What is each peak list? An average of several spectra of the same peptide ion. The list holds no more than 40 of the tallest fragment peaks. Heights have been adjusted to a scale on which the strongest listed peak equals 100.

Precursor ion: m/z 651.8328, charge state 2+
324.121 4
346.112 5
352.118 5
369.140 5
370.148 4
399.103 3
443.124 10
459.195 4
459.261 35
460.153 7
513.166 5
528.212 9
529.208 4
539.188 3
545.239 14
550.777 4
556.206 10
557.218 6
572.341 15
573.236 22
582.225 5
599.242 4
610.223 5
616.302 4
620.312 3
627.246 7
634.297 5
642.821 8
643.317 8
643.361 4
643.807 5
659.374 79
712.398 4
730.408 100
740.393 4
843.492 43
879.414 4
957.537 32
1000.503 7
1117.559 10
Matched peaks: b3 (346.112); b4-NH3 (443.124); internal-C[Carbamidomethyl]NLA (459.195); y4 (459.261); b4 (460.153); a5 (545.239); y10-NH3++ (550.777); b5-NH3 (556.206); b5-NH3 isotope (557.218); y5 (572.341); b5 (573.236); y11++ (616.302); b6-NH3 (627.246); p-H2O++ (642.821); p-H2O++ isotope (643.317); y6 (659.374); y7-H2O (712.398); y7 (730.408); y8 (843.492); y9 (957.537); y10 (1117.559)
Leading candidate: ANC[Carbamidomethyl]NLASLGVQR (prob. 99%)
Formula: C52H91N19O18S | Intensity explained: 83% | Bonds covered: 8 of 11

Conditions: Organism of origin: Zea mays. Which fragmentation method? CID.